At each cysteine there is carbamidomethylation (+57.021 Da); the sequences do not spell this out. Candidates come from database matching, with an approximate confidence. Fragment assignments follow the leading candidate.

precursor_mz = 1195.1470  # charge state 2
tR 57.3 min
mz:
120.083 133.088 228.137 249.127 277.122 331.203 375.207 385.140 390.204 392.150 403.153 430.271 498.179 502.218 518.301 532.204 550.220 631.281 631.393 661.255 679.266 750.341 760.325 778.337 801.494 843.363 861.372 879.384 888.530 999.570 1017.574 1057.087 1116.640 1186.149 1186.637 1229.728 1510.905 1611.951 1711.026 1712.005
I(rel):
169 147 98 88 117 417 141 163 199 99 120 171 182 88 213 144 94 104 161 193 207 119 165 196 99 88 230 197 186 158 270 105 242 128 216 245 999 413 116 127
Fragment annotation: y3 (390.204), y4 (518.301), y7 (801.494), y8 (888.530), y9 (1017.574), y10 (1116.640), y11 (1229.728), y14 (1510.905), y15 (1611.951), y16 (1711.026), y19²⁺ (999.570), y20²⁺ (1057.087), b2 (277.122), b3 (392.150), b5 (550.220), b6 (679.266), b7 (778.337), b8 (879.384), b6-H2O (661.255), b7-H2O (760.325), b8-H2O (861.372), a2 (249.127), a7 (750.341), precursor-H2O²⁺ (1186.149), precursor-NH3²⁺ (1186.637), internal EDGT (403.153), immonium F (120.083)
Leading candidate: FEDGTEVTPALLVESGIIKNEK - confident, 99%
PTMs: none
Formula: C106H173N25O37
Error: +15.5 ppm
Matched intensity: 73%
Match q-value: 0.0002
Protein: Large ribosomal subunit protein uL15 (rplO, A0AAW9K873)

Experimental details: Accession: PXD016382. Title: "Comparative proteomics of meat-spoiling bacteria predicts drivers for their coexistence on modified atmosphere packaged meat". Experimental condition: material: bacterial cells; medium: meat simulation medium; time: exponential growth phase. The protein sample was treated with trypsin for digestion. Acquisition: HCD on Q Exactive HF-X.